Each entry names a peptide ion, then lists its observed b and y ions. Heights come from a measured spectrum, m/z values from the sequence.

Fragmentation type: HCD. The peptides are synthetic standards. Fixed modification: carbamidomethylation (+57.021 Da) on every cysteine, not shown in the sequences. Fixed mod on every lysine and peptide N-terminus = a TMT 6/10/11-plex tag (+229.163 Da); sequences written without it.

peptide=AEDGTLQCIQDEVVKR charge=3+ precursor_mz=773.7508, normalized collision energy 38
BEGIN PEAKS
- 175.119/80 <y1+>
- 301.207/37 <b1+>
- 316.226/6 <y3++>
- 365.760/29 <y4++>
- 430.282/94 <y5++>
- 487.795/20 <y6++>
- 532.377/11 <y2+>
- 545.277/100 <b3+>
- 551.825/9 <y7++>
- 602.298/20 <b4+>
- 608.367/6 <y8++>
- 631.445/11 <y3+>
- 688.382/6 <y9++>
- 703.346/77 <b5+>
- 730.514/9 <y4+>
- 752.411/17 <y10++>
- 816.430/49 <b6+>
- 859.556/26 <y5+>
- 887.988/17 <y13++>
- 944.489/40 <b7+>
- 945.501/29 <y14++>
- 974.583/17 <y6+>
- 1073.067/17 <b15++>
- 1102.642/14 <y7+>
- 1215.726/9 <y8+>
- 1375.756/11 <y9+>
END PEAKS

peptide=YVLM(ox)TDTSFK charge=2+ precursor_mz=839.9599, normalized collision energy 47
BEGIN PEAKS
- 376.276/25 <y1+>
- 393.234/100 <b1+>
- 492.302/40 <b2+>
- 523.344/11 <y2+>
- 605.386/11 <b3+>
- 610.376/11 <y3+>
- 711.424/8 <y4+>
- 826.451/7 <y5+>
- 927.498/2 <y6+>
END PEAKS

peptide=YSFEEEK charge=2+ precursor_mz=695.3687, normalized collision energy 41
BEGIN PEAKS
- 376.276/91 <y1+>
- 393.234/100 <b1+>
- 480.266/85 <b2+>
- 505.318/57 <y2+>
- 627.334/37 <b3+>
- 634.361/46 <y3+>
- 756.377/67 <b4+>
- 763.404/28 <y4+>
- 885.419/40 <b5+>
- 910.472/19 <y5+>
- 997.504/37 <y6+>
- 1014.462/18 <b6+>
END PEAKS

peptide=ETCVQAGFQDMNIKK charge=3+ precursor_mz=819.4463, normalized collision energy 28
BEGIN PEAKS
- 359.213/19 <b1+>
- 367.270/5 <y2++>
- 376.276/21 <y1+>
- 423.812/5 <y3++>
- 460.260/6 <b2+>
- 480.834/9 <y4++>
- 546.354/100 <y5++>
- 603.868/11 <y6++>
- 620.291/10 <b3+>
- 667.897/10 <y7++>
- 719.360/13 <b4+>
- 733.534/13 <y2+>
- 741.431/9 <y8++>
- 769.942/21 <y9++>
- 805.460/27 <y10++>
- 846.618/6 <y3+>
- 847.418/16 <b5+>
- 869.490/15 <y11++>
- 918.455/8 <b6+>
- 919.024/6 <y12++>
- 960.661/6 <y4+>
- 975.477/7 <b7+>
- 999.039/5 <y13++>
- 1041.032/9 <b14++>
- 1049.563/14 <y14++>
- 1091.701/3 <y5+>
- 1122.545/4 <b8+>
- 1206.728/4 <y6+>
- 1250.604/3 <b9+>
- 1334.787/2 <y7+>
- 1365.631/12 <b10+>
END PEAKS

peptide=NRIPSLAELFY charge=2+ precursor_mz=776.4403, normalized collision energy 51
BEGIN PEAKS
- 182.081/27 <y1+>
- 329.150/10 <y2+>
- 344.213/41 <b1+>
- 399.245/66 <b5++>
- 455.787/37 <b6++>
- 491.306/27 <b7++>
- 500.314/100 <b2+>
- 555.827/7 <b8++>
- 613.398/12 <b3+>
- 710.451/5 <b4+>
- 797.483/34 <b5+>
- 910.567/32 <b6+>
- 981.604/15 <b7+>
- 1110.647/12 <b8+>
END PEAKS

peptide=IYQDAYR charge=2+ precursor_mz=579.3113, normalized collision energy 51
BEGIN PEAKS
- 175.119/100 <y1+>
- 338.182/11 <y2+>
- 343.254/70 <b1+>
- 409.219/52 <y3+>
- 506.318/39 <b2+>
- 524.246/4 <y4+>
- 634.376/15 <b3+>
- 652.305/2 <y5+>
- 749.403/39 <b4+>
- 815.368/4 <y6+>
END PEAKS

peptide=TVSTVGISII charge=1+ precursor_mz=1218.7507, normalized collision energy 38
BEGIN PEAKS
- 331.218/66 <b1+>
- 430.286/50 <b2+>
- 517.318/67 <b3+>
- 618.366/94 <b4+>
- 717.434/42 <b5+>
- 774.456/100 <b6+>
- 887.540/25 <b7+>
- 974.572/16 <b8+>
END PEAKS

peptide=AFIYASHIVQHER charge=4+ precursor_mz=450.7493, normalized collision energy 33
BEGIN PEAKS
- 175.119/10 <y1+>
- 221.114/3 <y3++>
- 301.207/31 <b1+>
- 304.162/7 <y2+>
- 306.835/5 <y7+++>
- 334.677/1 <y5++>
- 335.846/4 <y8+++>
- 359.525/2 <y9+++>
- 391.219/4 <y6++>
- 413.879/3 <y10+++>
- 441.220/13 <y3+>
- 448.276/100 <b2+>
- 459.749/26 <y7++>
- 503.265/19 <y8++>
- 510.279/5 <b7++>
- 538.783/24 <y9++>
- 561.360/54 <b3+>
- 566.821/2 <b8++>
- 569.279/16 <y4+>
- 616.355/1 <b9++>
- 620.315/22 <y10++>
- 668.347/36 <y5+>
- 724.423/8 <b4+>
- 781.432/23 <y6+>
- 795.460/2 <b5+>
- 882.492/2 <b6+>
- 918.490/2 <y7+>
- 1005.522/2 <y8+>
END PEAKS

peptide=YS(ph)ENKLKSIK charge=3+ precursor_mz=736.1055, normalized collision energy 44
BEGIN PEAKS
- 376.276/100 <y1+>
- 393.234/40 <b1+>
- 489.360/18 <y2+>
- 576.392/37 <y3+>
- 933.650/7 <y4+>
- 1046.734/7 <y5+>
- 1814.076/5 <y9+>
END PEAKS